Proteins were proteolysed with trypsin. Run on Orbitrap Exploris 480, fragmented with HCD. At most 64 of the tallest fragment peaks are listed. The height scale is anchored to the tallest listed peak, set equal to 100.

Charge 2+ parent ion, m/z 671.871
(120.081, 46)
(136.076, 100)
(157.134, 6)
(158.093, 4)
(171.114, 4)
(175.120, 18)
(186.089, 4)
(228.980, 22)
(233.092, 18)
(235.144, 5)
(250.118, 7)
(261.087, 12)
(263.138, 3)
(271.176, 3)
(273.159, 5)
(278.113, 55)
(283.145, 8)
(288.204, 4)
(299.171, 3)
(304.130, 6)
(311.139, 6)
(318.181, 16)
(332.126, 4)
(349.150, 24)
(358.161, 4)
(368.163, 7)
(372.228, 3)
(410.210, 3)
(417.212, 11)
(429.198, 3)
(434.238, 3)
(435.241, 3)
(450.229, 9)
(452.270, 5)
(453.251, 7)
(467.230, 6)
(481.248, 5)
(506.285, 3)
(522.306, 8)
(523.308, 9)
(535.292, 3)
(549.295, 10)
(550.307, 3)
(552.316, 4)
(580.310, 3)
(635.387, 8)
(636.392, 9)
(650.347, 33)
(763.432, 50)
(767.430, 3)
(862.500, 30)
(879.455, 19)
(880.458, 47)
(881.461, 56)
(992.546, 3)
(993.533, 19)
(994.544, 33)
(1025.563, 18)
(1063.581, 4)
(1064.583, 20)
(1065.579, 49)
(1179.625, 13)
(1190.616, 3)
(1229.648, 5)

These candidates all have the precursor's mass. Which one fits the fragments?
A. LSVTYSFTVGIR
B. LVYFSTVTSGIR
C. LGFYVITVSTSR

Result: C, LGFYVITVSTSR.

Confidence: very strong
Identified fragments: {"imm F": 120.081, "imm Y": 136.076, "y1-NH3": 158.093, "b2": 171.114, "y1": 175.120, "b3": 318.181, "int GFY": 368.163, "int FYV": 410.210, "y4": 450.229, "a4": 453.251, "int GFYV": 467.230, "b4": 481.248, "y5": 549.295, "a5": 552.316, "b5": 580.310, "y6": 650.347, "y7": 763.432, "y8": 862.500, "y9": 1025.563, "b10-H2O": 1063.581, "y11": 1229.648}